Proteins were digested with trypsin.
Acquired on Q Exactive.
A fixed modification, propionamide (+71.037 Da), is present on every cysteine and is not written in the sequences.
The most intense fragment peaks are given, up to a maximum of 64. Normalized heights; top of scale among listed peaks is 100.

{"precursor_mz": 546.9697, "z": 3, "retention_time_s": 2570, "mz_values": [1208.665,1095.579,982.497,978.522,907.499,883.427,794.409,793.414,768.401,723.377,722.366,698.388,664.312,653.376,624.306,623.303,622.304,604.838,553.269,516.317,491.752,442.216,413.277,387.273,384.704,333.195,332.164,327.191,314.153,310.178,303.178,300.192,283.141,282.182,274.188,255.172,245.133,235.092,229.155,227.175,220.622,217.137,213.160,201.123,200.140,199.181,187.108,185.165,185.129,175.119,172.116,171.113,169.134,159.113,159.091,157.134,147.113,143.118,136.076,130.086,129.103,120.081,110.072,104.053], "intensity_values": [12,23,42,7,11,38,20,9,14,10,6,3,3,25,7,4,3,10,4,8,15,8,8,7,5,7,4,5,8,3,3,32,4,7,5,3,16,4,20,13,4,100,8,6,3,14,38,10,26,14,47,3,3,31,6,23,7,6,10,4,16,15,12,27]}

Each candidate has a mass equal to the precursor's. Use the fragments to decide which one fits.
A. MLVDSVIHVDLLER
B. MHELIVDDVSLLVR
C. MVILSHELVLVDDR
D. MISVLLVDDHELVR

Answer: D, MISVLLVDDHELVR.

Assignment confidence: very strong
Fragment ions:
104.053 → M immonium
110.072 → H immonium
159.113 → SV-28 internal
175.119 → y1
185.165 → VL-28 internal
187.108 → SV internal
199.181 → LL-28 internal
201.123 → IS internal
213.160 → VL internal
217.137 → a2
227.175 → LL internal
245.133 → b2
274.188 → y2
282.182 → ISV-18 internal
300.192 → ISV internal
314.153 → b3-18
327.191 → y5(2+)
332.164 → b3
384.704 → y6(2+)
387.273 → y3
413.277 → ISVL internal
442.216 → y7(2+)
491.752 → y8(2+)
516.317 → y4
604.838 → y10(2+)
653.376 → y5
768.401 → y6
883.427 → y7
982.497 → y8
1095.579 → y9
1208.665 → y10